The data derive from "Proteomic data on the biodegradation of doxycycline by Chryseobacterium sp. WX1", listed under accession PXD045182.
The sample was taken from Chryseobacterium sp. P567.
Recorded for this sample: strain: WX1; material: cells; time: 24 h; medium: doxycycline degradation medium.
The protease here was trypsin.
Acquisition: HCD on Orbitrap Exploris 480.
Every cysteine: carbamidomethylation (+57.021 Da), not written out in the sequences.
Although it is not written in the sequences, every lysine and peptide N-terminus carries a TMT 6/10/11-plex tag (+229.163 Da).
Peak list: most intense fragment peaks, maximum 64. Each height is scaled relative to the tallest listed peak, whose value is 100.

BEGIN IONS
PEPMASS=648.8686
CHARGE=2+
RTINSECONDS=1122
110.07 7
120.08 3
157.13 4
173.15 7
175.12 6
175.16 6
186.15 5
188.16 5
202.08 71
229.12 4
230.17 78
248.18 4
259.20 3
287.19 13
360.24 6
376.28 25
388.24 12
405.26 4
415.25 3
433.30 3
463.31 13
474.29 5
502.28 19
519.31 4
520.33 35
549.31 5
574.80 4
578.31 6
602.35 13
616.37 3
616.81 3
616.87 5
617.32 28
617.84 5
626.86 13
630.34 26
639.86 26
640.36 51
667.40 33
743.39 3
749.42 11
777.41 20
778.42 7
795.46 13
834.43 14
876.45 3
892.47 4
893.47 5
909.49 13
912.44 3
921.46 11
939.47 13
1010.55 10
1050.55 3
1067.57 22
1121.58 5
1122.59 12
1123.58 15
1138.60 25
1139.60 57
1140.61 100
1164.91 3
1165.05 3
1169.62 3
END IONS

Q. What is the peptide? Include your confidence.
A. GTNQFGSK
Probability: 99%
Other candidates: n/a

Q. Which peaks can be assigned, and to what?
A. 376.28 y1 | 463.31 y2 | 520.33 y3 | 667.40 y4 | 795.46 y5 | 909.49 y6 | 1010.55 y7 | 287.19 b1 | 388.24 b2 | 502.28 b3 | 630.34 b4 | 777.41 b5 | 834.43 b6 | 921.46 b7 | 778.42 y5-NH3 | 892.47 y6-NH3 | 259.20 a1 | 360.24 a2 | 474.29 a3 | 602.35 a4 | 749.42 a5 | 893.47 a7 | 639.86 parent-H2O²⁺ | 640.36 parent-NH3²⁺ | 120.08 immonium F | 230.17 tag ion

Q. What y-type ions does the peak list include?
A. y1, y2, y3, y4, y5, y6 and y7.